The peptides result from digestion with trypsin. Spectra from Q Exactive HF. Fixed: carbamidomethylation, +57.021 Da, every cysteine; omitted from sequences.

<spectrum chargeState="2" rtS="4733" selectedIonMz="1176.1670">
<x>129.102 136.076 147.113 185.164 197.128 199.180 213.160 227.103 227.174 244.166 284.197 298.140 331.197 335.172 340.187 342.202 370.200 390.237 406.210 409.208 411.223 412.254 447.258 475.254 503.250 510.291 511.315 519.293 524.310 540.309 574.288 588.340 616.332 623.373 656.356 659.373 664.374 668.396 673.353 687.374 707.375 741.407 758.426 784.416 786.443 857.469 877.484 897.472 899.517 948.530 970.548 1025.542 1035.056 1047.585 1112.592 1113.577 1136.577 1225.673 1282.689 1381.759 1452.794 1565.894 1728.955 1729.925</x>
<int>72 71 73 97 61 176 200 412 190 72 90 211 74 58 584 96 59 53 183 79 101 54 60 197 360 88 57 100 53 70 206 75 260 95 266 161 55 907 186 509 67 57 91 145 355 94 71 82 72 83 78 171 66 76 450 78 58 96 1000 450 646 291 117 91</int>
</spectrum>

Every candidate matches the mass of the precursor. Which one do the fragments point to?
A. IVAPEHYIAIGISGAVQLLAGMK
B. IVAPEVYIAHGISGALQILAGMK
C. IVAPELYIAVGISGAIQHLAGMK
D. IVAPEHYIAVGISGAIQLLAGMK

C, that is, IVAPELYIAVGISGAIQHLAGMK.

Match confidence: firm, 99%
Annotation: y13 = 1282.689; y15 = 1452.794; int PEL = 340.187; int PELYIA = 687.374; y11 = 1112.592; y14 = 1381.759; int PE = 227.103; int PELY = 503.250; b7 = 786.443; y16 = 1565.894; y6 = 656.356; int PELYI = 616.332; int APE = 298.140; b2 = 213.160; y4 = 406.210; y10 = 1025.542; y7 = 784.416; y17 = 1728.955; int APEL = 411.223; y5 = 519.293; a2 = 185.164; y12 = 1225.673; b6 = 623.373; b3 = 284.197; b5 = 510.291; b9 = 970.548; y1 = 147.113; b8 = 899.517; y1-H2O = 129.102; immonium Y = 136.076; int YIAV = 447.258; y3 = 335.172; int LYI = 390.237